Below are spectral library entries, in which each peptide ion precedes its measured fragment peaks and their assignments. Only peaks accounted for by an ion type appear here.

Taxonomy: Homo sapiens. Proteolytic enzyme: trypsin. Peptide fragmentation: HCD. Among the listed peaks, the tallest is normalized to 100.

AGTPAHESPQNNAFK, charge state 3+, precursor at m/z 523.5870
110.072	26	immonium H
120.081	17	immonium F
129.066	15	b2
129.102	18	y1-H2O
130.086	13	y1-NH3
147.113	26	y1
159.077	13	int(GT)
185.092	8	int(SP)
202.118	7	a3
209.103	10	int(AH)
226.118	7	int(PQ)
229.093	8	int(NN)
230.114	26	b3
259.129	6	b6-H2O++
267.109	12	int(HE)
294.181	29	y2
300.130	10	int(NNA)
306.155	14	int(PAH)
323.650	9	b7-H2O++
336.130	6	int(HES-H2O)
340.162	5	int(PQN)
354.141	6	int(HES)
365.218	14	y3
367.169	14	b8-H2O++
401.198	14	y7-NH3++
409.711	62	y7++
415.693	5	b9-H2O++
435.202	17	int(PAHE)
454.208	6	int(PQNN)
479.263	17	y4
517.252	10	b6-H2O
517.582	13	parent-H2O+++
525.241	9	int(PQNNA)
586.279	63	y10++
593.305	54	y5
593.765	5	b12-H2O++
621.801	14	y11++
646.299	6	b7-H2O
661.320	12	y12-H2O++
661.814	16	y12-NH3++
662.311	16	y12-NH3++ isotope
670.323	100	y12++
704.333	18	y6-NH3
720.847	19	y13++
721.358	33	y6
733.333	18	b8-H2O
740.352	29	y14-H2O++
749.355	16	y14++
801.387	10	y7-NH3
818.415	80	y7
888.420	5	y8-NH3
905.446	45	y8
1034.491	24	y9
1171.552	9	y10
Estimated probability: 99%

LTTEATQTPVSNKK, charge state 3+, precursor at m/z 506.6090
129.102	10	y1-H2O
130.087	4	y1-NH3
147.113	6	y1
173.091	2	int(AT)
185.092	8	int(TT-H2O)
187.143	33	a2
197.128	11	b2-H2O
203.102	16	int(TT)
213.087	5	int(TE-H2O)
215.138	20	b2
230.114	5	int(TQ)
231.097	22	int(TE)
275.208	2	y2
284.124	2	int(TEA-H2O)
298.176	4	b3-H2O
302.133	9	int(TEA)
313.151	5	int(TQT-H2O)
331.160	2	int(TQT)
336.704	24	y6++
387.225	4	y7++
389.250	5	y3
403.183	4	int(TTEA)
442.745	2	y8-NH3++
445.227	5	b4
451.252	2	y8++
476.281	22	y4
492.777	2	y9-H2O++
493.275	2	y9-NH3++
498.253	4	b5-H2O
501.779	8	y9++
516.268	2	b5
526.298	10	int(PVSNK)
528.295	9	y10-H2O++
537.301	19	y10++
575.350	9	y5
592.818	6	y11-H2O++
593.313	8	y11-NH3++
599.297	4	b6-H2O
601.823	7	y11++
643.339	12	y12-H2O++
652.343	39	y12++
654.397	2	y6-H2O
655.377	6	y6-NH3
672.401	100	y6
693.864	8	y13-H2O++
702.868	20	y13++
727.355	6	b7-H2O
773.449	26	y7
828.398	2	b8-H2O
883.494	4	y8-H2O
884.486	6	y8-NH3
901.511	10	y8
1002.547	11	y9
1055.588	2	y10-H2O
1056.571	2	y10-NH3
1073.587	12	y10
1202.640	2	y11
Estimated probability: 99%